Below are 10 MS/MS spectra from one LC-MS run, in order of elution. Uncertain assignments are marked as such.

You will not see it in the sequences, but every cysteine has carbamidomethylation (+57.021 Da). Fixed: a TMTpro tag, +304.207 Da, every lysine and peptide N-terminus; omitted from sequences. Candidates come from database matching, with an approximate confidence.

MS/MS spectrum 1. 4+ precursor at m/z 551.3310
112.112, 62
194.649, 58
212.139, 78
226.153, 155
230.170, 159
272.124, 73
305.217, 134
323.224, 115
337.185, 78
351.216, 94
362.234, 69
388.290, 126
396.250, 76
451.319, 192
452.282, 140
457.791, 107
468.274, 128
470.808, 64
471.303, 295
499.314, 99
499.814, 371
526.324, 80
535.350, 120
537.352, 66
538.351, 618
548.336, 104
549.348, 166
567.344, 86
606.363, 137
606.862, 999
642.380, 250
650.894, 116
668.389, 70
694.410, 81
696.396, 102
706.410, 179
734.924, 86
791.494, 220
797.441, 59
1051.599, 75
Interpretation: GFKGVDAQGT[-18.0106]LSK, probable, 85%
Fragment assignments:
112.112, 62 unknown
194.649, 58 unknown
212.139, 78 unknown
226.153, 155 unknown
230.170, 159 unknown
272.124, 73 GVD internal
305.217, 134 unknown
323.224, 115 unknown
337.185, 78 unknown
351.216, 94 unknown
362.234, 69 b1
388.290, 126 unknown
396.250, 76 y5++
451.319, 192 y1
452.282, 140 unknown
457.791, 107 unknown
468.274, 128 unknown
470.808, 64 unknown
471.303, 295 b3++
499.314, 99 unknown
499.814, 371 b4++
526.324, 80 unknown
535.350, 120 unknown
537.352, 66 unknown
538.351, 618 y2
548.336, 104 unknown
549.348, 166 b5++
567.344, 86 unknown
606.363, 137 unknown
606.862, 999 b6++
642.380, 250 b7++
650.894, 116 unknown
668.389, 70 unknown
694.410, 81 unknown
696.396, 102 unknown
706.410, 179 b8++
734.924, 86 b9++
791.494, 220 y5
797.441, 59 unknown
1051.599, 75 unknown

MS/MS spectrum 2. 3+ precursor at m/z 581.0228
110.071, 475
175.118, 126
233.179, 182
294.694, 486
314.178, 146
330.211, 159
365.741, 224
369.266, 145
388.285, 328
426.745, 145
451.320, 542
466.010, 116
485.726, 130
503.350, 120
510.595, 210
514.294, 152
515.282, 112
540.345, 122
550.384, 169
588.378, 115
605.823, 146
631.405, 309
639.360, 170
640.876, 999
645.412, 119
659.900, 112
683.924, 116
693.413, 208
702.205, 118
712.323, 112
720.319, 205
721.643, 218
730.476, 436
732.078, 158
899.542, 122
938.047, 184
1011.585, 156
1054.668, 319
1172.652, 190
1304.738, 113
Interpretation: VVAGVAN[-17.0265]ALAHK, possible, 55%
Fragment assignments:
110.071, 475 immonium H
175.118, 126 unknown
233.179, 182 unknown
294.694, 486 y2++
314.178, 146 unknown
330.211, 159 y3++
365.741, 224 unknown
369.266, 145 unknown
388.285, 328 unknown
426.745, 145 unknown
451.320, 542 y1
466.010, 116 unknown
485.726, 130 unknown
503.350, 120 b2
510.595, 210 unknown
514.294, 152 unknown
515.282, 112 unknown
540.345, 122 unknown
550.384, 169 unknown
588.378, 115 y2
605.823, 146 unknown
631.405, 309 b4
639.360, 170 unknown
640.876, 999 unknown
645.412, 119 unknown
659.900, 112 unknown
683.924, 116 unknown
693.413, 208 unknown
702.205, 118 unknown
712.323, 112 unknown
720.319, 205 unknown
721.643, 218 unknown
730.476, 436 b5
732.078, 158 unknown
899.542, 122 unknown
938.047, 184 unknown
1011.585, 156 y7
1054.668, 319 unknown
1172.652, 190 unknown
1304.738, 113 unknown

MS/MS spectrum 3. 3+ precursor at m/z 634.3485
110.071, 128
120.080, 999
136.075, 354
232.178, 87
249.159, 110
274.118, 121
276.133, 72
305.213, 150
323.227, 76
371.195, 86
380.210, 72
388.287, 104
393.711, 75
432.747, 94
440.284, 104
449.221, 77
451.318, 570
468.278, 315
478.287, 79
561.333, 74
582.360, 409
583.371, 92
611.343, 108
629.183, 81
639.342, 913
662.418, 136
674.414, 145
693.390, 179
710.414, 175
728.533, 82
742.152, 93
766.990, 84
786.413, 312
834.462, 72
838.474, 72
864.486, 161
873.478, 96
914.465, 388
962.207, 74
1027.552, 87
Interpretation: YGNFQLYQMK selected as M+1, confident, 99%
Fragment assignments:
110.071, 128 unknown
120.080, 999 immonium F
136.075, 354 immonium Y
232.178, 87 unknown
249.159, 110 unknown
274.118, 121 unknown
276.133, 72 FQ internal
305.213, 150 whole tag
323.227, 76 unknown
371.195, 86 unknown
380.210, 72 unknown
388.287, 104 unknown
393.711, 75 unknown
432.747, 94 unknown
440.284, 104 a1
449.221, 77 unknown
451.318, 570 y1
468.278, 315 b1
478.287, 79 unknown
561.333, 74 unknown
582.360, 409 y2
583.371, 92 unknown
611.343, 108 a3
629.183, 81 unknown
639.342, 913 b3
662.418, 136 unknown
674.414, 145 unknown
693.390, 179 y3-NH3
710.414, 175 y3
728.533, 82 unknown
742.152, 93 unknown
766.990, 84 unknown
786.413, 312 b4
834.462, 72 unknown
838.474, 72 unknown
864.486, 161 unknown
873.478, 96 y4
914.465, 388 b5
962.207, 74 unknown
1027.552, 87 b6

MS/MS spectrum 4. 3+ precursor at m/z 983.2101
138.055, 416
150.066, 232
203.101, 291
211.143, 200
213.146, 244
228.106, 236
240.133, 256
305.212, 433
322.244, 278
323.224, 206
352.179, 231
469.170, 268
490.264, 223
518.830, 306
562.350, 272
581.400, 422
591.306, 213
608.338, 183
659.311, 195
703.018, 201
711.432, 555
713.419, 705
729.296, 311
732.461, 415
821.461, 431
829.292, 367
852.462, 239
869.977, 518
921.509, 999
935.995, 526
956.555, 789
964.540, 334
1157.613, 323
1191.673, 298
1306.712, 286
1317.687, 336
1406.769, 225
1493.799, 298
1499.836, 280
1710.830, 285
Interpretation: KIADSIGCSTNNILFLTDVTR selected as M+1, confident, 99%
Fragment assignments:
138.055, 416 unknown
150.066, 232 unknown
203.101, 291 unknown
211.143, 200 unknown
213.146, 244 unknown
228.106, 236 unknown
240.133, 256 unknown
305.212, 433 whole tag
322.244, 278 unknown
323.224, 206 unknown
352.179, 231 unknown
469.170, 268 unknown
490.264, 223 y4
518.830, 306 b4++
562.350, 272 b5++
581.400, 422 unknown
591.306, 213 y5
608.338, 183 unknown
659.311, 195 unknown
703.018, 201 unknown
711.432, 555 unknown
713.419, 705 unknown
729.296, 311 unknown
732.461, 415 unknown
821.461, 431 b10++
829.292, 367 unknown
852.462, 239 unknown
869.977, 518 b11-NH3++
921.509, 999 unknown
935.995, 526 unknown
956.555, 789 unknown
964.540, 334 y8
1157.613, 323 unknown
1191.673, 298 y10
1306.712, 286 unknown
1317.687, 336 unknown
1406.769, 225 y12
1493.799, 298 y13
1499.836, 280 unknown
1710.830, 285 y15

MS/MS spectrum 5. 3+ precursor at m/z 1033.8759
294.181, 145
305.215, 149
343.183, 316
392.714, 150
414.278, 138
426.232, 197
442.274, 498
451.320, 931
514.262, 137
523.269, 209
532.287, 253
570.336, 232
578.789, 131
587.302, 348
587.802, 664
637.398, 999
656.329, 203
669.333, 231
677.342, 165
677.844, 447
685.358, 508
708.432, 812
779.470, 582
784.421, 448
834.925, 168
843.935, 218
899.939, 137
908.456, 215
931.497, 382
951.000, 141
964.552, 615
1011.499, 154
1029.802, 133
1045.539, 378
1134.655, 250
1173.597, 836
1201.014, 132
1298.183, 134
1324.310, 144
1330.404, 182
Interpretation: HQDVFNQPTLNSFMGLGQAAWK selected as M+2, probable, 90%; HQDVFNQPTLN[+0.9840]SFMGLGQAAWK selected as M+1, unlikely, 10%
Fragment assignments under the best match:
294.181, 145 unknown
305.215, 149 whole tag
343.183, 316 b3++
392.714, 150 b4++
414.278, 138 a1
426.232, 197 PTLN internal
442.274, 498 b1
451.320, 931 y1
514.262, 137 b6-H2O++
523.269, 209 b6++
532.287, 253 unknown
570.336, 232 b2
578.789, 131 b7-NH3++
587.302, 348 b7++
587.802, 664 b7++ M+1
637.398, 999 y2
656.329, 203 unknown
669.333, 231 unknown
677.342, 165 b9-H2O++
677.844, 447 b9-NH3++
685.358, 508 b3
708.432, 812 y3
779.470, 582 y4
784.421, 448 b4
834.925, 168 b12-NH3++
843.935, 218 unknown
899.939, 137 unknown
908.456, 215 b13-NH3++
931.497, 382 b5
951.000, 141 unknown
964.552, 615 y6
1011.499, 154 unknown
1029.802, 133 unknown
1045.539, 378 b6
1134.655, 250 y8
1173.597, 836 b7
1201.014, 132 unknown
1298.183, 134 unknown
1324.310, 144 unknown
1330.404, 182 unknown

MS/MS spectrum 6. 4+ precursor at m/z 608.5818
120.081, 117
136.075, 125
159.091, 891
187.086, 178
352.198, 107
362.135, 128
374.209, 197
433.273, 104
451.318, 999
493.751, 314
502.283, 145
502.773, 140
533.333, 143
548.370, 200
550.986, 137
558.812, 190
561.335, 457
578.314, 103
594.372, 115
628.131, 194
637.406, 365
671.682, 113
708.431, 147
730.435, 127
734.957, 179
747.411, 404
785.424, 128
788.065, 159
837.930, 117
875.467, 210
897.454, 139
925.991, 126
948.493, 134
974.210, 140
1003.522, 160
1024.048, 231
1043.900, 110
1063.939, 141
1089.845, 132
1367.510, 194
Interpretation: QQWQQLYDTLNAWK selected as M+1, confident, 99%
Fragment assignments:
120.081, 117 unknown
136.075, 125 immonium Y
159.091, 891 immonium W
187.086, 178 unknown
352.198, 107 unknown
362.135, 128 unknown
374.209, 197 unknown
433.273, 104 b1
451.318, 999 y1
493.751, 314 unknown
502.283, 145 unknown
502.773, 140 unknown
533.333, 143 a2
548.370, 200 unknown
550.986, 137 unknown
558.812, 190 unknown
561.335, 457 b2
578.314, 103 unknown
594.372, 115 unknown
628.131, 194 unknown
637.406, 365 y2
671.682, 113 unknown
708.431, 147 y3
730.435, 127 unknown
734.957, 179 unknown
747.411, 404 b3
785.424, 128 unknown
788.065, 159 unknown
837.930, 117 unknown
875.467, 210 b4
897.454, 139 unknown
925.991, 126 unknown
948.493, 134 unknown
974.210, 140 unknown
1003.522, 160 b5
1024.048, 231 unknown
1043.900, 110 unknown
1063.939, 141 unknown
1089.845, 132 unknown
1367.510, 194 unknown

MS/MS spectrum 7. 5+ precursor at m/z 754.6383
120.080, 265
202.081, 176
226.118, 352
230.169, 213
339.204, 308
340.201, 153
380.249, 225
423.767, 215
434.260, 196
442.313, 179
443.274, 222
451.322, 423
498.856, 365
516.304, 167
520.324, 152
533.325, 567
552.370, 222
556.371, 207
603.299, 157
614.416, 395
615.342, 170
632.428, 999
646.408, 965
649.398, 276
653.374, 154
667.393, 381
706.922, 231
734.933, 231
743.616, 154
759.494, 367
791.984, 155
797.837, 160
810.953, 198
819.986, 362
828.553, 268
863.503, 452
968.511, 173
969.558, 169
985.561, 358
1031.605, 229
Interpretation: EVILSGGAINSPQLLMLSGIGNADDLKK selected as M+3, confident, 98%
Fragment assignments:
120.080, 265 unknown
202.081, 176 NS internal
226.118, 352 PQ internal
230.169, 213 unknown
339.204, 308 PQL internal
340.201, 153 unknown
380.249, 225 unknown
423.767, 215 unknown
434.260, 196 b1
442.313, 179 y2++
443.274, 222 unknown
451.322, 423 y1
498.856, 365 y3++
516.304, 167 unknown
520.324, 152 unknown
533.325, 567 b2
552.370, 222 unknown
556.371, 207 y4++
603.299, 157 unknown
614.416, 395 unknown
615.342, 170 unknown
632.428, 999 unknown
646.408, 965 b3
649.398, 276 y6++
653.374, 154 unknown
667.393, 381 unknown
706.922, 231 unknown
734.933, 231 y8++
743.616, 154 unknown
759.494, 367 b4
791.984, 155 unknown
797.837, 160 unknown
810.953, 198 unknown
819.986, 362 y10++
828.553, 268 unknown
863.503, 452 y11++
968.511, 173 unknown
969.558, 169 unknown
985.561, 358 y13++
1031.605, 229 b8

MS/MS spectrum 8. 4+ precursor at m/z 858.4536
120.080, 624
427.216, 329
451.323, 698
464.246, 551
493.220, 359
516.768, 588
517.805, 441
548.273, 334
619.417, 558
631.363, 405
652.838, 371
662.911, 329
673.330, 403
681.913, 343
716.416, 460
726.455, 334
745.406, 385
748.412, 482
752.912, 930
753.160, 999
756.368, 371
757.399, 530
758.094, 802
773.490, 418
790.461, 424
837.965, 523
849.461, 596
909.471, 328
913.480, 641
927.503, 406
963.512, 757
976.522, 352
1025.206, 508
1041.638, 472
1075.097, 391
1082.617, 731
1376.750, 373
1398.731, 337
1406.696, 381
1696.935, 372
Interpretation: ENSTLNCASFTAGIVEAVLTHSGFPAK selected as M+1, probable, 85%
Fragment assignments:
120.080, 624 immonium F
427.216, 329 unknown
451.323, 698 y1
464.246, 551 unknown
493.220, 359 unknown
516.768, 588 unknown
517.805, 441 unknown
548.273, 334 unknown
619.417, 558 y3
631.363, 405 y9++
652.838, 371 unknown
662.911, 329 unknown
673.330, 403 unknown
681.913, 343 unknown
716.416, 460 y11++
726.455, 334 unknown
745.406, 385 unknown
748.412, 482 unknown
752.912, 930 unknown
753.160, 999 unknown
756.368, 371 unknown
757.399, 530 unknown
758.094, 802 unknown
773.490, 418 unknown
790.461, 424 unknown
837.965, 523 unknown
849.461, 596 b5
909.471, 328 unknown
913.480, 641 unknown
927.503, 406 unknown
963.512, 757 b6
976.522, 352 unknown
1025.206, 508 unknown
1041.638, 472 unknown
1075.097, 391 y18++
1082.617, 731 unknown
1376.750, 373 unknown
1398.731, 337 unknown
1406.696, 381 unknown
1696.935, 372 unknown

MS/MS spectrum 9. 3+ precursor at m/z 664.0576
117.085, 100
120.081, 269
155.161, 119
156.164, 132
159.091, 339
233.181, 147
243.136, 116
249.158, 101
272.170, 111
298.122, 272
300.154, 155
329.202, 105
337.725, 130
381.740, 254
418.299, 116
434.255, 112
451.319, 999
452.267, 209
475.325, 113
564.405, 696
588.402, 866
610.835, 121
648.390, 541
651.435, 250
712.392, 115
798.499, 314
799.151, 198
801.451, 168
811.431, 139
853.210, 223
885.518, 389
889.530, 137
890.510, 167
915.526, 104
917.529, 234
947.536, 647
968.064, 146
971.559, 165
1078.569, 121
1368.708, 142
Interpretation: ETLLEGMLFSLK selected as M+1, confident, 99%
Fragment assignments:
117.085, 100 unknown
120.081, 269 immonium F
155.161, 119 unknown
156.164, 132 unknown
159.091, 339 unknown
233.181, 147 unknown
243.136, 116 LE internal
249.158, 101 unknown
272.170, 111 unknown
298.122, 272 unknown
300.154, 155 LEG internal
329.202, 105 unknown
337.725, 130 unknown
381.740, 254 unknown
418.299, 116 unknown
434.255, 112 b1
451.319, 999 y1
452.267, 209 unknown
475.325, 113 unknown
564.405, 696 y2
588.402, 866 unknown
610.835, 121 unknown
648.390, 541 b3
651.435, 250 y3
712.392, 115 unknown
798.499, 314 y4
799.151, 198 unknown
801.451, 168 unknown
811.431, 139 unknown
853.210, 223 unknown
885.518, 389 unknown
889.530, 137 unknown
890.510, 167 b5
915.526, 104 unknown
917.529, 234 unknown
947.536, 647 b6
968.064, 146 unknown
971.559, 165 unknown
1078.569, 121 b7
1368.708, 142 unknown

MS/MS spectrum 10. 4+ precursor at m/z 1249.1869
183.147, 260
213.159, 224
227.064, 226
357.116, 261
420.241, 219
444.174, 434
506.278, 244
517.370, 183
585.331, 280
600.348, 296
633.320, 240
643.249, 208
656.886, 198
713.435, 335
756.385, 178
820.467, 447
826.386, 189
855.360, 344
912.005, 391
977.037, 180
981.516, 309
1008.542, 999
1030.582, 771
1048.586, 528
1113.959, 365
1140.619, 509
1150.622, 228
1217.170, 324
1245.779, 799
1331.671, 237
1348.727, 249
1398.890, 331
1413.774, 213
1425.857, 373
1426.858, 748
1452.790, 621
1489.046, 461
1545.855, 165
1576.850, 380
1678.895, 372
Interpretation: DKAEFILPN[+0.9840]GQEVDLPISYLTSVSSLIVWHPANPAEK selected as M+2, possible, 55%
Fragment assignments:
183.147, 260 unknown
213.159, 224 unknown
227.064, 226 unknown
357.116, 261 unknown
420.241, 219 b1
444.174, 434 unknown
506.278, 244 unknown
517.370, 183 unknown
585.331, 280 unknown
600.348, 296 b5++
633.320, 240 unknown
643.249, 208 unknown
656.886, 198 b6++
713.435, 335 b7++
756.385, 178 unknown
820.467, 447 unknown
826.386, 189 unknown
855.360, 344 unknown
912.005, 391 b11++
977.037, 180 unknown
981.516, 309 unknown
1008.542, 999 unknown
1030.582, 771 y7
1048.586, 528 unknown
1113.959, 365 unknown
1140.619, 509 unknown
1150.622, 228 y8-NH3
1217.170, 324 unknown
1245.779, 799 unknown
1331.671, 237 unknown
1348.727, 249 y22-NH3++
1398.890, 331 unknown
1413.774, 213 y23++
1425.857, 373 b7
1426.858, 748 b7 M+1
1452.790, 621 y10
1489.046, 461 unknown
1545.855, 165 unknown
1576.850, 380 y26-NH3++
1678.895, 372 unknown

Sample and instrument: This sample is of Homo sapiens origin. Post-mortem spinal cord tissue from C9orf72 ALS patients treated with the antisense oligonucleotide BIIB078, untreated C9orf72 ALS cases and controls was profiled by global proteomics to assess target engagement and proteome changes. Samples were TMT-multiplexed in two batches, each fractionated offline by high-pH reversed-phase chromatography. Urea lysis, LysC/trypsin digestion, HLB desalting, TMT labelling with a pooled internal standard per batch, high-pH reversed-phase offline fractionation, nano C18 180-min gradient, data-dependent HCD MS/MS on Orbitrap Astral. The digest was prepared with trypsin. Setup: Orbitrap Astral, HCD.